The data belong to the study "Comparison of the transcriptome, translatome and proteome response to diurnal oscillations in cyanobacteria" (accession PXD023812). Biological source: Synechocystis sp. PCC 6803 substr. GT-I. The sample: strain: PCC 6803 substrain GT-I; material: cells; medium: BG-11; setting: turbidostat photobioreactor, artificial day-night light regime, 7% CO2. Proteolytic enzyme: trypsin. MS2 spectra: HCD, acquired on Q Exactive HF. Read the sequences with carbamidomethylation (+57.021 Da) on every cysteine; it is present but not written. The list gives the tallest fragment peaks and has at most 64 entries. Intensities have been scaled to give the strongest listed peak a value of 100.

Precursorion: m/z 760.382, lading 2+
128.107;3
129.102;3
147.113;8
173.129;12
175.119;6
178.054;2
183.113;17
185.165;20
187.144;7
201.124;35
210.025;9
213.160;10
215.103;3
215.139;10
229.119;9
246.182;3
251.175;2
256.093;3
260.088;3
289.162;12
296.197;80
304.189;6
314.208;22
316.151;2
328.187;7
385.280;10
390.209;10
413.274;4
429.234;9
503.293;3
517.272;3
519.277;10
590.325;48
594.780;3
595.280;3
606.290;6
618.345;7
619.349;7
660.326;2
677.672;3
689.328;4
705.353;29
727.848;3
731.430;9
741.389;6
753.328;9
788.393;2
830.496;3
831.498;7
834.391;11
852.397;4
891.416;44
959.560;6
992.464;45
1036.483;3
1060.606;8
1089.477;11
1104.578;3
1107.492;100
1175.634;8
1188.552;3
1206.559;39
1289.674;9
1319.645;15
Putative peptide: VTLVDTGEN(deam)SLTGGR
Probability correct: 0.99
Calculated mass: 1518.7526 Da; Share of listed intensity explained: 79%; Backbone bonds with an ion: 12 of 14; From protein: Alpha-D-glucose-1-phosphate cytidylyltransferase (rfbF, P72885); Protein positions: 95-109; Protein's organism: Synechocystis sp.
Labelled peaks: 173.129 (a2), 175.119 (y1), 183.113 (b2-H2O), 185.165 (int(LV-CO)), 187.144 (int(TL-CO)), 201.124 (b2), 213.160 (int(LV)), 215.103 (int(VD)), 215.139 (int(TL)), 289.162 (y3), 296.197 (b3-H2O), 314.208 (b3), 316.151 (int(VDT)), 328.187 (int(LVD)), 385.280 (a4), 390.209 (y4), 413.274 (b4), 429.234 (int(TLVD)), 503.293 (y5), 590.325 (y6), 594.780 (y12-H2O^2), 595.280 (y12-H2O^2 iso1), 660.326 (y13^2), 705.353 (y7), 834.391 (y8), 891.416 (y9), 992.464 (y10), 1089.477 (y11-H2O), 1107.492 (y11), 1188.552 (y12-H2O), 1206.559 (y12), 1319.645 (y13)